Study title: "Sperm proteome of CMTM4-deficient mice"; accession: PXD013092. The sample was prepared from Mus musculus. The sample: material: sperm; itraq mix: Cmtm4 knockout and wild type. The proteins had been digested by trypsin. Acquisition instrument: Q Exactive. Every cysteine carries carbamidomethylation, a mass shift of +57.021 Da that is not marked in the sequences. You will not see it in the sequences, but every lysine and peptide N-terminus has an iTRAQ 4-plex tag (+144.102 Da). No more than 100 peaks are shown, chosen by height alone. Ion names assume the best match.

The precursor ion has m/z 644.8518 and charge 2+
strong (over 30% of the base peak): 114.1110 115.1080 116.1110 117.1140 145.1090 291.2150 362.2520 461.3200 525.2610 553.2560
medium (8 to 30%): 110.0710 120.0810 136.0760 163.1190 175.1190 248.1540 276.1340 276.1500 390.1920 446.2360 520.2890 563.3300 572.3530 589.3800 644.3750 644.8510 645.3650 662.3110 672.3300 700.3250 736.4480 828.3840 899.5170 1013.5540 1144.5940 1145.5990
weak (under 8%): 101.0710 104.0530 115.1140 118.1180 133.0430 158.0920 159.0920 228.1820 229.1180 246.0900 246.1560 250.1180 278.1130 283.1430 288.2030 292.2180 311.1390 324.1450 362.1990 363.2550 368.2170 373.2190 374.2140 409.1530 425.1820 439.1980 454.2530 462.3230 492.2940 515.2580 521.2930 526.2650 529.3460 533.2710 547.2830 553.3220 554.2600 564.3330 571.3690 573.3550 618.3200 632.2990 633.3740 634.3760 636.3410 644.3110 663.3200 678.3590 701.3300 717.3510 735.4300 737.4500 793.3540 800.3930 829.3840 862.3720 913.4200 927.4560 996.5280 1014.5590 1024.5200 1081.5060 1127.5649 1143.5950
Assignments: {"291.2150": "y1", "362.2520": "y2", "461.3200": "y3", "589.3800": "y4", "736.4480": "y5", "899.5170": "y6", "1013.5540": "y7", "276.1500": "b1", "390.1920": "b2", "553.2560": "b3", "700.3250": "b4", "828.3840": "b5", "927.4560": "b6", "571.3690": "y4-18", "572.3530": "y4-17", "996.5280": "y7-17", "248.1540": "a1", "362.1990": "a2", "525.2610": "a3", "672.3300": "a4", "800.3930": "a5", "636.3410": "parent-17(2+)", "644.8510": "parent(2+)", "250.1180": "NY-28 internal", "276.1340": "FQ internal", "278.1130": "NY internal", "283.1430": "YF-28 internal", "311.1390": "YF internal", "425.1820": "NYF internal", "439.1980": "YFQ internal", "101.0710": "immonium Q", "104.0530": "immonium M", "120.0810": "immonium F", "136.0760": "immonium Y", "145.1090": "intact tag", "114.1110": "tag reporter", "115.1080": "tag reporter", "115.1140": "tag reporter", "116.1110": "tag reporter", "117.1140": "tag reporter", "118.1180": "tag reporter M+1", "292.2180": "y1 M+1", "363.2550": "y2 M+1", "462.3230": "y3 M+1", "526.2650": "a3 M+1", "554.2600": "b3 M+1", "573.3550": "y4-17 M+1", "701.3300": "b4 M+1", "737.4500": "y5 M+1", "829.3840": "b5 M+1", "1014.5590": "y7 M+1"}
Candidate: MNYFQVAK
P(correct): 0.99
Formula: C54[13C]6H93N13[15N]2O14S | Monoisotopic mass: 1287.6889 Da | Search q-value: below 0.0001 | Taxon: Mus musculus | Measured neutral mass: 1287.689 Da